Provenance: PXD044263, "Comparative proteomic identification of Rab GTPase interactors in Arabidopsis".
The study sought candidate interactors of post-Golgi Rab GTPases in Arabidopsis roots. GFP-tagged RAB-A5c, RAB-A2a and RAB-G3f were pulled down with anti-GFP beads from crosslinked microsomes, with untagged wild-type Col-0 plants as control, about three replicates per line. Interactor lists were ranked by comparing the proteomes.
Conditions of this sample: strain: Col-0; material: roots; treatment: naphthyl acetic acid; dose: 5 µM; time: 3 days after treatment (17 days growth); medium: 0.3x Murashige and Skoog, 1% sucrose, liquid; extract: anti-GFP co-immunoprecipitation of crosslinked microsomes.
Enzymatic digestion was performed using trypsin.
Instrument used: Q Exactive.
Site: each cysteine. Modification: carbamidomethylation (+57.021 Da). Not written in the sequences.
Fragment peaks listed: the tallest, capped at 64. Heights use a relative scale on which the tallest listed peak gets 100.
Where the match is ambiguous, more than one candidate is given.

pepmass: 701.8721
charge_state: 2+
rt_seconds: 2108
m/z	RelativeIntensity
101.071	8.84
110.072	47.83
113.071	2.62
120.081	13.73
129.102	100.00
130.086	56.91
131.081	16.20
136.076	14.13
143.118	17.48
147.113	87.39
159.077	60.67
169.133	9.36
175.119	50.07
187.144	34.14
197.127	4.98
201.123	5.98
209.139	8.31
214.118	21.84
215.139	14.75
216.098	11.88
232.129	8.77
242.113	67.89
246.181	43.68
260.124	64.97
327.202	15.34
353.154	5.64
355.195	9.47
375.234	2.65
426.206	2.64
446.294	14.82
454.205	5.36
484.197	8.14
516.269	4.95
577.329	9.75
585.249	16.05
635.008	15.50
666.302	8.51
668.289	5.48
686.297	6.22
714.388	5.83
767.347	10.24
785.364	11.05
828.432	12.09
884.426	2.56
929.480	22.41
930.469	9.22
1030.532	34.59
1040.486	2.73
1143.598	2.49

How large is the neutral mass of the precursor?
That works out to 1401.730 Da: (m/z − 1.00728) × 2.

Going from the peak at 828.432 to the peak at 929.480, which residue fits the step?
The step is 101.048; threonine (T) has residue mass 101.048 and matches it.

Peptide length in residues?
13 residues in total.

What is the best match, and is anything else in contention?
TGTLTTNHMTVVK
Certainty: firm

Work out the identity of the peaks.
110.07: immonium H; 129.10: y1-18; 130.09: y1-17; 131.08: a2; 147.11: y1; 159.08: b2; 187.14: int TL-28; 197.13: int TL-18; 201.12: int TV; 215.14: int TL; 216.10: int TN; 232.13: a3; 242.11: b3-18; 246.18: y2; 260.12: b3; 353.15: int TNH; 355.20: b4-18; 446.29: y4; 484.20: int TNHM; 577.33: y5; 714.39: y6; 828.43: y7; 929.48: y8; 1030.53: y9; 1040.49: b10-18; 1143.60: y10

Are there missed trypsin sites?
No, none.